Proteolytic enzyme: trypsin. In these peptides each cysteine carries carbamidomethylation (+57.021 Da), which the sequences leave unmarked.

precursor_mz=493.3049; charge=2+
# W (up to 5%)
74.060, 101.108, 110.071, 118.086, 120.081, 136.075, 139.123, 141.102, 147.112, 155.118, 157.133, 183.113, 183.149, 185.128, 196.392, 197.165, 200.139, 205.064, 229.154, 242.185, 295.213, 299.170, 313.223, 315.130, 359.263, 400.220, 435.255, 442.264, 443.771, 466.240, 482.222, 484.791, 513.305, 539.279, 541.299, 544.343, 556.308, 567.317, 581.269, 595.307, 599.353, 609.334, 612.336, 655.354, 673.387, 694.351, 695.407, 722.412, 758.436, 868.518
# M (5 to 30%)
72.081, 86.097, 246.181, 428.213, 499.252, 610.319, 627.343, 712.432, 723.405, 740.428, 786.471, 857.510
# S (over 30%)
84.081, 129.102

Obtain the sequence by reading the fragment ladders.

The neutral mass of the precursor (m/z 493.3049, 2+) is 984.595 Da.

Stepping through the y ions from the C-terminus, beginning from water plus a proton (19.018):
y1 118.086: +99.068 = V
y2 246.181: +128.095 = K
y3 359.263: +113.082 = L/I
y5 544.343: +185.080 = maybe A + N, or G + Q; order not shown
y6 673.387: +129.044 = E
y7 786.471: +113.084 = L/I
y8 857.510: +71.039 = A
From the last y ion to the whole peptide (MH+): 128.09 = K

Start at 1.007 (a proton) and follow the b series from the N-terminus:
b2 200.139: +199.132 = maybe A + K; order not shown
b3 313.223: +113.084 = L/I
b4 442.264: +129.041 = E
b5 556.308: +114.044 = N
b6 627.343: +71.035 = A
b7 740.428: +113.085 = L/I
b8 868.518: +128.090 = K
Remaining mass between the last b ion and MH+ - H2O: 99.07 = V

Sequence matched: KALENAIKV (theoretical mass 984.597 Da). Caveat: nothing in these steps tells L from I.

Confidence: firm
Labelled peaks: 118.086 y1+ | 246.181 y2+ | 359.263 y3+ | 544.343 y5+ | 673.387 y6+ | 786.471 y7+ | 857.510 y8+ | 200.139 b2+ | 313.223 b3+ | 442.264 b4+ | 556.308 b5+ | 627.343 b6+ | 740.428 b7+ | 868.518 b8+ | 229.154 y2-NH3+ | 183.113 b2-NH3+ | 295.213 b3-H2O+ | 539.279 b5-NH3+ | 609.334 b6-H2O+ | 610.319 b6-NH3+ | 722.412 b7-H2O+ | 723.405 b7-NH3+ | 101.108 a1+ | 599.353 a6+ | 712.432 a7+ | 484.791 precursor-NH3++ | 157.133 internal AL-CO | 185.128 internal AL | 242.185 internal IK | 299.170 internal NAI | 315.130 internal ENA | 428.213 internal ALEN | 72.081 imm(V) | 84.081 imm(K-NH3) | 86.097 imm(L/I)